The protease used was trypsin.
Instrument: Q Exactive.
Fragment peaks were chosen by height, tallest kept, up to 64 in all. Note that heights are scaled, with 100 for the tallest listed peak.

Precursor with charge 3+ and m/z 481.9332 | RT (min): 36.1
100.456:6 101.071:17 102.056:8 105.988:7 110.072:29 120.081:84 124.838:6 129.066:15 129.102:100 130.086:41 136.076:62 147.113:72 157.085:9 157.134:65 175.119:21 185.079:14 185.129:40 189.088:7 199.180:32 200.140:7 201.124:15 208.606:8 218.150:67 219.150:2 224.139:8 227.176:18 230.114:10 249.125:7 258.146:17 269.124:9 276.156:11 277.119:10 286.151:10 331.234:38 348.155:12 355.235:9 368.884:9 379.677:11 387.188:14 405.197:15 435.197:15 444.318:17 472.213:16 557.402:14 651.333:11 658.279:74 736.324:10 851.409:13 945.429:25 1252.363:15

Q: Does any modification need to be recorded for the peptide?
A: Nope.

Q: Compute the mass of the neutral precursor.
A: 1442.778 Da, from (m/z − 1.00728) × 3.

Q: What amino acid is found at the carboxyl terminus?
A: K (lysine).

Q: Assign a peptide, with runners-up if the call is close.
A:
#1 ERGEADTQLILAK	99%

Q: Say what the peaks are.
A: 101.071 = imm Q; 102.056 = a1; 129.102 = y1-H2O; 130.086 = y1-NH3; 147.113 = y1; 200.140 = y2-H2O; 201.124 = y2-NH3; 218.150 = y2; 269.124 = b2-NH3; 286.151 = b2; 331.234 = y3; 355.235 = int QLI; 444.318 = y4; 472.213 = b4; 557.402 = y5; 658.279 = b6

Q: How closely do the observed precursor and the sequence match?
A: Calc. m/z 481.9316, error +3.4 ppm.